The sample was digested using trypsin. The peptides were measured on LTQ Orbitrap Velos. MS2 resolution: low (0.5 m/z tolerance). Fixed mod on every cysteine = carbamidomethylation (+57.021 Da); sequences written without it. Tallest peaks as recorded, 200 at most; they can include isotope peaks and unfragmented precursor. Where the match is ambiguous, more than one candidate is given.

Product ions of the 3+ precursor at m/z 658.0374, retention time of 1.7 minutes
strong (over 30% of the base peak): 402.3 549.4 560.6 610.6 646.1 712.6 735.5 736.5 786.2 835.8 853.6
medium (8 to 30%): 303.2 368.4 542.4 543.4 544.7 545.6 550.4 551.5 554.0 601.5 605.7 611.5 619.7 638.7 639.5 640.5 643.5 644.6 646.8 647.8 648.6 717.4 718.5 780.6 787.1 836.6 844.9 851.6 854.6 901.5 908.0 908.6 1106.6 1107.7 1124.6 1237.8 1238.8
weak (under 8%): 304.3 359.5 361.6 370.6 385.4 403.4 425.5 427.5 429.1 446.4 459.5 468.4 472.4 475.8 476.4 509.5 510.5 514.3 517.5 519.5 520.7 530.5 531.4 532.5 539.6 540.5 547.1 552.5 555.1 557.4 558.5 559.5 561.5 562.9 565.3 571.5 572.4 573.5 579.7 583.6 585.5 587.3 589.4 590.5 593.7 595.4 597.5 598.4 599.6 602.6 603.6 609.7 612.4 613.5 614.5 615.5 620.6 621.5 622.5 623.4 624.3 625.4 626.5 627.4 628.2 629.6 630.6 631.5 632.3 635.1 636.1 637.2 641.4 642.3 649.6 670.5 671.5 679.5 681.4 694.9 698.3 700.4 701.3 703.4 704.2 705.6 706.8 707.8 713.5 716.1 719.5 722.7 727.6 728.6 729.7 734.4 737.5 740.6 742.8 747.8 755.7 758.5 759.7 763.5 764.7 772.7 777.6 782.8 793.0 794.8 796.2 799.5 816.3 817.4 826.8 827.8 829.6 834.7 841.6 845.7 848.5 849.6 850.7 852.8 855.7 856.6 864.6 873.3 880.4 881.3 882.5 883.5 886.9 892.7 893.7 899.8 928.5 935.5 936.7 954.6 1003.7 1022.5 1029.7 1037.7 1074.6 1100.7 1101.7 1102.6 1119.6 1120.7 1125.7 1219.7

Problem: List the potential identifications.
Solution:
* LPAFITPLPSSLWFVQR: 0.99

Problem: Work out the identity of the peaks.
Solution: 735.5: y(5), 549.4: y(4), 610.6: b(12)-H2O++, 853.6: b(8), 560.6: y(9)++, 712.6: b(13)++, 786.2: b(14)++, 736.5: y(5) isotope, 835.8: b(15)++, 402.3: y(3), 551.5: y(9)-H2O++, 554.0: b(11)-H2O++, 1237.8: b(12), 854.6: b(8) isotope, 542.4: b(5), 1106.6: b(11)-H2O, 550.4: y(4) isotope, 1238.8: b(12) isotope, 643.5: b(6), 619.7: b(12)++, 368.4: y(5)++, 303.2: y(2), 718.5: y(5)-NH3, 1124.6: b(11), 717.4: y(5)-H2O, 1107.7: b(11)-H2O isotope, 543.4: b(5) isotope, 848.5: y(6), 719.5: y(5)-NH3 isotope, 1125.7: b(11) isotope, 403.4: y(3) isotope, 1037.7: b(10), 740.6: b(7)

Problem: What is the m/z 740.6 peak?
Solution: The ion b(7) accounts for m/z 740.6: the first 7 residues (LPAFITP), charge 1+.

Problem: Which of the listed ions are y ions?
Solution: y2, y3, y4, y5, y6 and y9.

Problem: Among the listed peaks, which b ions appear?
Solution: b5, b6, b7, b8, b10, b11, b12, b13, b14 and b15.

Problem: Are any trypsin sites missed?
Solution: No.